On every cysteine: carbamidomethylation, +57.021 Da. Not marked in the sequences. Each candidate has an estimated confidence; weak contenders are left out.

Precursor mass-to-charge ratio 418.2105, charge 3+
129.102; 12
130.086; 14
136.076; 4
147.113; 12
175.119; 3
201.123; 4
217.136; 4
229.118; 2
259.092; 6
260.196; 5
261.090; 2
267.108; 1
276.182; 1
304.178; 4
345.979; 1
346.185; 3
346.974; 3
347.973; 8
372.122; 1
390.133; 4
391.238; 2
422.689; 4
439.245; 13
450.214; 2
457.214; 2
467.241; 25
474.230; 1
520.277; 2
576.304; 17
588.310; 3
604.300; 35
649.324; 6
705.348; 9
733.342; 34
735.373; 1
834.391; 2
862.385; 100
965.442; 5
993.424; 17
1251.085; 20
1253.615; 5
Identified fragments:
- 129.10: y1-18
- 130.09: y1-17
- 136.08: immonium Y
- 147.11: y1
- 259.09: EE internal
- 260.20: y2
- 261.09: EM internal
- 267.11: HE internal
- 276.18: a2
- 304.18: b2
- 372.12: EEM-18 internal
- 390.13: EEM internal
- 391.24: y3
- 422.69: b6-18^2
- 439.25: a3
- 450.21: b3-17
- 467.24: b3
- 520.28: y4
- 576.30: a4
- 604.30: b4
- 649.32: y5
- 705.35: a5
- 733.34: b5
- 834.39: a6
- 862.39: b6
- 993.42: b7
Proposed peptide: RFYHEEMIK
P(correct): 0.99
Close rivals: nothing close
Modified residues: none
Molecular formula: C57H85N15O15S
Calculated monoisotopic mass: 1251.6070 Da
Mass error: +2.1 ppm
Explained intensity: 84%
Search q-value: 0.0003
Order not fixed by the main ion series: R1-F2

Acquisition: Species listed for the study: Spodoptera frugiperda and Trichoplusia ni. Digestion protease: trypsin. Note that fragments of known charge are reported as if singly charged.